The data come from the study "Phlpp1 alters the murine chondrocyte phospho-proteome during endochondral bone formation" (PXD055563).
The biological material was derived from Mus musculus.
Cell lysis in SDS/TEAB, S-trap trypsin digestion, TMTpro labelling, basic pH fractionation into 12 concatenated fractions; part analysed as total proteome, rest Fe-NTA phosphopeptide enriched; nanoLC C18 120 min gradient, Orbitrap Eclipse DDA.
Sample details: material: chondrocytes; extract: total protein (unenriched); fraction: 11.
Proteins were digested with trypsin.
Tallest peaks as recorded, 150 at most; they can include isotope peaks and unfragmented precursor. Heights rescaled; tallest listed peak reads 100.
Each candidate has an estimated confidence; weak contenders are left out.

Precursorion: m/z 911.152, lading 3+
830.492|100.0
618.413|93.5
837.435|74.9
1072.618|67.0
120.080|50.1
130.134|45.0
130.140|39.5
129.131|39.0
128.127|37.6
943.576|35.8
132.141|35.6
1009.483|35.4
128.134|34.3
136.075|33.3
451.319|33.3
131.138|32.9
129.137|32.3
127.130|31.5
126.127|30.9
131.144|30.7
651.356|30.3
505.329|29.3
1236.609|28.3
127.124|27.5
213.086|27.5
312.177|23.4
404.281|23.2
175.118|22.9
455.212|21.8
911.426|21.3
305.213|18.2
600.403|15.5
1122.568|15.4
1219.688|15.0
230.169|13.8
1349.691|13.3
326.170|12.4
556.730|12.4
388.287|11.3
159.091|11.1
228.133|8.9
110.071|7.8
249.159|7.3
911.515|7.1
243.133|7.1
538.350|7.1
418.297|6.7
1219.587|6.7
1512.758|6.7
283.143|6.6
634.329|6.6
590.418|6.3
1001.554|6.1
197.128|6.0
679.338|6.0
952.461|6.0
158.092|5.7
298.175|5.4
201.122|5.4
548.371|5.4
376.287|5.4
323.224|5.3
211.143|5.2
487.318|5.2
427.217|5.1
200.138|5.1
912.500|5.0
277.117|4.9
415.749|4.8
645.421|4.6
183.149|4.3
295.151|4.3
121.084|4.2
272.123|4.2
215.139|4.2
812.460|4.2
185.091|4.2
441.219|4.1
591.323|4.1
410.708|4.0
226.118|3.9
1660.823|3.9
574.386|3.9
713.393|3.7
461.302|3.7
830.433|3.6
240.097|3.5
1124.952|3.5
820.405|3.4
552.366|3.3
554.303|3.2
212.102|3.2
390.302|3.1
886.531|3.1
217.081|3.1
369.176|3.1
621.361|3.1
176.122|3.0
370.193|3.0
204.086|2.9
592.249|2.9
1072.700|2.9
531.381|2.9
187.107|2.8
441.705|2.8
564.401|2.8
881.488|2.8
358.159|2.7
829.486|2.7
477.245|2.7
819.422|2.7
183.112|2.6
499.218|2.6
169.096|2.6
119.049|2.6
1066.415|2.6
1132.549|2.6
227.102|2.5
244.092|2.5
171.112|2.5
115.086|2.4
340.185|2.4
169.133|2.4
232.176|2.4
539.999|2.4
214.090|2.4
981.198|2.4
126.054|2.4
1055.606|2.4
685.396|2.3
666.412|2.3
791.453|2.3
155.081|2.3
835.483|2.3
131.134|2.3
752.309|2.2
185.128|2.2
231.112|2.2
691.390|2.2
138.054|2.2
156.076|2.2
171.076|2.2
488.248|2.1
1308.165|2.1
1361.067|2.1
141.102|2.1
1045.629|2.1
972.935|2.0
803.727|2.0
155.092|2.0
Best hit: [+304.2071]-VTLPDLEFYINLGDWPLEHR
ID confidence: almost certain, 99%
Matched intensity: 80%
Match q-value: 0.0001
Source protein: Protein O-glucosyltransferase 3 (Poglut3, G5E897)
Residues: 225-244
Neutral mass: 2730.434 Da
Labelled peaks:
175.118 → y1
312.177 → y2
441.219 → y3
554.303 → y4
651.356 → y5
837.435 → y6
952.461 → y7
1009.483 → y8
1122.568 → y9
1236.609 → y10
1349.691 → y11
1512.758 → y12
404.281 → b1
505.329 → b2
618.413 → b3
830.492 → b5
943.576 → b6
1072.618 → b7
1219.688 → b8
158.092 → y1-17
295.151 → y2-17
634.329 → y5-17
819.422 → y6-18
820.405 → y6-17
410.708 → y6-17(2+)
1219.587 → y10-17
487.318 → b2-18
600.403 → b3-18
376.287 → a1
590.418 → a3
171.112 → int(LG)
183.149 → int(LP-28)
185.091 → int(PD-28)
197.128 → int(TL-18)
200.138 → int(IN-28)
211.143 → int(LP)
213.086 → int(PD)
215.139 → int(TL)
228.133 → int(IN)
243.133 → int(LE)
277.117 → int(EF)
326.170 → int(LPD)
340.185 → int(PLE)
358.159 → int(DLE)
427.217 → int(TLPD)
455.212 → int(PDLE)
477.245 → int(PLEH)
110.071 → imm(H)
120.080 → imm(F)
136.075 → imm(Y)
159.091 → imm(W)
305.213 → intact tag
126.127 → reporter
127.124 → reporter
127.130 → reporter
128.127 → reporter
128.134 → reporter
129.131 → reporter
129.137 → reporter
130.134 → reporter
130.140 → reporter
131.134 → reporter
131.138 → reporter
131.144 → reporter
132.141 → reporter
121.084 → imm(F) iso1
176.122 → y1 iso1
214.090 → int(PD) iso1